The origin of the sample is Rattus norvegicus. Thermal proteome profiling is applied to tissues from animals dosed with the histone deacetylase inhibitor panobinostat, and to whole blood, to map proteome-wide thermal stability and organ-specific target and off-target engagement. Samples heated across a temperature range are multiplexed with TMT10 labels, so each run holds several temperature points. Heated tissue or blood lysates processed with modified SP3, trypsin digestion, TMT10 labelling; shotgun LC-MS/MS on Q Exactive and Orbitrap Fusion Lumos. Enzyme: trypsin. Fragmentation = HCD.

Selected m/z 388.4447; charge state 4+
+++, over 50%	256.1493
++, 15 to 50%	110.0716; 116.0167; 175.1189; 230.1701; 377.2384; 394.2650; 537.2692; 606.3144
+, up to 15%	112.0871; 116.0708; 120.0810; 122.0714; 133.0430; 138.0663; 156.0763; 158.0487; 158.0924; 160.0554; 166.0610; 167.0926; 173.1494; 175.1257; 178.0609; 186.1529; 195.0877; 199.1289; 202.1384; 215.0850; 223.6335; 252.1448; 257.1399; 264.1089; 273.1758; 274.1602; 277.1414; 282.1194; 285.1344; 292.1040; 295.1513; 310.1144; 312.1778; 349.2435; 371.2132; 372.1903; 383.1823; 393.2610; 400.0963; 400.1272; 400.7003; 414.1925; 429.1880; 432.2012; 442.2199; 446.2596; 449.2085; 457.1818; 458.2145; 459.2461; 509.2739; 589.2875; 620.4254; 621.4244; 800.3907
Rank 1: [+229.1629]-FC[+57.0215]VDGHFFHR
Match probability: 99%
Lower-ranked matches: -
Mods: a TMT 6/10/11-plex tag on the N-terminus and carbamidomethylation on C2
Bond coverage: 9 of 9
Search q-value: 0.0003
Observed mass: 1549.750 Da
Residues whose order the peaks leave open: none
Fragment assignments:
immonium H	110.0716
immonium R-NH3	112.0871
immonium F	120.0810
immonium C(cam)	133.0430
y1-NH3	158.0924
y1	175.1189
whole tag	230.1701
y2-NH3	295.1513
int. DGH	310.1144
y2	312.1778
a1	349.2435
y5++	372.1903
b1	377.2384
y6++	400.7003
int. HFF	432.2012
y3-NH3	442.2199
y7-H2O++	449.2085
int. DGHF	457.1818
y7++	458.2145
y3	459.2461
a2	509.2739
b2	537.2692
y4-NH3	589.2875
y4	606.3144
y6	800.3907